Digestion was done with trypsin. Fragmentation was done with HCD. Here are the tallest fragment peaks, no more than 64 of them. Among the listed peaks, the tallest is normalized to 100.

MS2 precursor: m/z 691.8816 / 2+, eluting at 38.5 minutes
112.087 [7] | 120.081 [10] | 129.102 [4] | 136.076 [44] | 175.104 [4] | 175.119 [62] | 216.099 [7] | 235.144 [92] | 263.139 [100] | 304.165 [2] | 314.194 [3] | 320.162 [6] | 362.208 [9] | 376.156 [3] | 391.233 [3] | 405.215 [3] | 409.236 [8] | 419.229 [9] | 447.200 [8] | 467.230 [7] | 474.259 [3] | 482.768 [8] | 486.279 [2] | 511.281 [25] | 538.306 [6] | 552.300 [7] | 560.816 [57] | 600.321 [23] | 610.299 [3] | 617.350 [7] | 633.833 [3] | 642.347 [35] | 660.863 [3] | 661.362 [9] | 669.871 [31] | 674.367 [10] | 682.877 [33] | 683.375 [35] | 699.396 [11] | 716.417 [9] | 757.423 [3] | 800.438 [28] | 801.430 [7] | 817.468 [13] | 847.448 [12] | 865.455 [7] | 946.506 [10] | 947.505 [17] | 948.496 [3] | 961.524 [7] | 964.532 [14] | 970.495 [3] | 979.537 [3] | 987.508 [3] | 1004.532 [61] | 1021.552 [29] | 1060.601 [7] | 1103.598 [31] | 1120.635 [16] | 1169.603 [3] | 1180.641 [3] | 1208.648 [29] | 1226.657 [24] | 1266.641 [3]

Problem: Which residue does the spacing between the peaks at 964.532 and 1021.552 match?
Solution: Gap 57.020: glycine (G), residue mass 57.021.

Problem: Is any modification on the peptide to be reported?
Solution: Nope.

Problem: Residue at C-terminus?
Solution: Arginine, symbol R.

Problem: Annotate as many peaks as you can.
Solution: 175.119 = y1 +R | 617.350 = y5 | 716.417 = y6 +V | 817.468 = y7 +T | 409.236 = y7++ | 964.532 = y8 +F | 482.768 = y8++ | 1021.552 = y9 +G | 511.281 = y9++ | 1120.635 = y10 +V | 560.816 = y10++ | 642.347 = y11++ +Y | 263.139 = b2 +VY | 362.208 = b3 +V | 419.229 = b4 +G | 1208.648 = b11 | 314.194 = y2-NH3 | 486.279 = y4-NH3 | 600.321 = y5-NH3 | 699.396 = y6-NH3 | 800.438 = y7-NH3 | 947.505 = y8-NH3 | 474.259 = y8-NH3++ | 1004.532 = y9-NH3 | 1103.598 = y10-NH3 | 552.300 = y10-NH3++ | 633.833 = y11-NH3++ | 235.144 = a2 | 391.233 = a4 | 1180.641 = a11 | 682.877 = parent-H2O++ | 683.375 = parent-NH3++ | 216.099 = internal-NT | 304.165 = internal-VGF | 320.162 = internal-YVG | 405.215 = internal-VGFT | 467.230 = internal-YVGF | 112.087 = R-NH3 immonium | 120.081 = F immonium | 136.076 = Y immonium

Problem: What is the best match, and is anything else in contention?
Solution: VYVGFTVNTARR
Estimated probability: 0.99

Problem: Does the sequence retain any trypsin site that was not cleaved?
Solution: Yes, 1; the enzyme did not cut after R11.

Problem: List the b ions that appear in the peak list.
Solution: b2, b3, b4 and b11.

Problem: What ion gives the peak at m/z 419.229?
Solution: The peak at m/z 419.229 is the ion b4, which here means the first 4 residues (VYVG), charge 1+.

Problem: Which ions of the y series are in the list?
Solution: y1, y5, y6, y7, y8, y9, y10 and y11.